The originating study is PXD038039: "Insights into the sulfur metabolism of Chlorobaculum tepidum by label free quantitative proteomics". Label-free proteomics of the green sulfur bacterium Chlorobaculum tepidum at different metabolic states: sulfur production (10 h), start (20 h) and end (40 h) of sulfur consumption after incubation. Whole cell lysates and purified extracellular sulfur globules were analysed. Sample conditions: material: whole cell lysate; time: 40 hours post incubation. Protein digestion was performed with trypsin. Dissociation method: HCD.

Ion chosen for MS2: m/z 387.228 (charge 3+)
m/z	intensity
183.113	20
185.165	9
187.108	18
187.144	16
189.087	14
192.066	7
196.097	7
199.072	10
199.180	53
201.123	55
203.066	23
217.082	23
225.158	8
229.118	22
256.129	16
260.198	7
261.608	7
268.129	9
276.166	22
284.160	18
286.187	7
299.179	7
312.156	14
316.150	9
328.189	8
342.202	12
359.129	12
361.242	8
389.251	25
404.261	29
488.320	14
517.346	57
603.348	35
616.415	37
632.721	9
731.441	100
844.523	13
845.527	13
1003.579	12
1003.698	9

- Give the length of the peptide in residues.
  10 amino acid residues.

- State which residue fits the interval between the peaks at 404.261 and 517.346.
  The interval measures 113.085 and matches leucine or isoleucine (L/I), residue mass 113.084.

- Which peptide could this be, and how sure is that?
  SDLIDVLTRK, 99%

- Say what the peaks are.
  y6 at 731.44, y4 at 517.35, y5 at 616.42, y3 at 404.26, b2 at 203.07, y7 M+1 at 845.53, y7 at 844.52, DLI internal at 342.20, b3 at 316.15, IDV internal at 328.19, y2-NH3 at 286.19